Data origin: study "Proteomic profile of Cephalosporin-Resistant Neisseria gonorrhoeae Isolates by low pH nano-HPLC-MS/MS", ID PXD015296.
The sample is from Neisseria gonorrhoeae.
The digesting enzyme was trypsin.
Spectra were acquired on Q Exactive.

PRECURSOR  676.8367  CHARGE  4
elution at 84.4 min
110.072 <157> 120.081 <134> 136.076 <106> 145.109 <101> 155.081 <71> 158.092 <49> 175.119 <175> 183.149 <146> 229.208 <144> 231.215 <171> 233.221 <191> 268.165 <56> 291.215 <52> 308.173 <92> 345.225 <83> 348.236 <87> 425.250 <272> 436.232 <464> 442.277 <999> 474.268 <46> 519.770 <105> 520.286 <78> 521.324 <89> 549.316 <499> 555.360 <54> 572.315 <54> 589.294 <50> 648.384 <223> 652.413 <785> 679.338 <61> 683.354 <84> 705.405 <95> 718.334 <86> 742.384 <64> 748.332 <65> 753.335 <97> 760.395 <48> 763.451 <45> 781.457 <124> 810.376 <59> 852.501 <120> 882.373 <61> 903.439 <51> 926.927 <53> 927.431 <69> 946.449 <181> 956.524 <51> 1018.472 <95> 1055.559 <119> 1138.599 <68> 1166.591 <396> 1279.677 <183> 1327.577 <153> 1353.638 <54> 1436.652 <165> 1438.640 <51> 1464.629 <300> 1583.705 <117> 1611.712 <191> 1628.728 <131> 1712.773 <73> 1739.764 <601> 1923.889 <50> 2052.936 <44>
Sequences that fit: {"[iTRAQ4plex]-YQIVGC[Carbamidomethyl]TMDDHFQIAEPIPGIR": "near certain, 99%"}
Elemental formula: C117[13C]3H186N31[15N]O35S2
Theoretical neutral mass: 2703.3271 Da
Precursor mass error: -3.5 ppm
Bond coverage: 16 of 21
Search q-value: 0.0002
Observed mass: 2703.318 Da
Order taken from the database: C6-D10, G20-I21
Fragment annotation: 442.277 (y4); 652.413 (y6); 1739.764 (b13); 549.316 (b3); 436.232 (b2); 1464.629 (b11); 425.250 (y4-NH3); 648.384 (b4); 1611.712 (b12); 175.119 (y1); 110.072 (immonium H); 1327.577 (b10); 120.081 (immonium F); 781.457 (y7); 852.501 (y8); 1583.705 (a12); 136.076 (immonium Y); 145.109 (intact tag); 705.405 (b5); 308.173 (b1); 521.324 (a3); 345.225 (y3); 155.081 (PG internal); 927.431 (b14++ isotope); 268.165 (IPG internal); 555.360 (y5); 926.927 (b14++); 1923.889 (b15); 158.092 (y1-NH3); 763.451 (y7-H2O); 2052.936 (b16)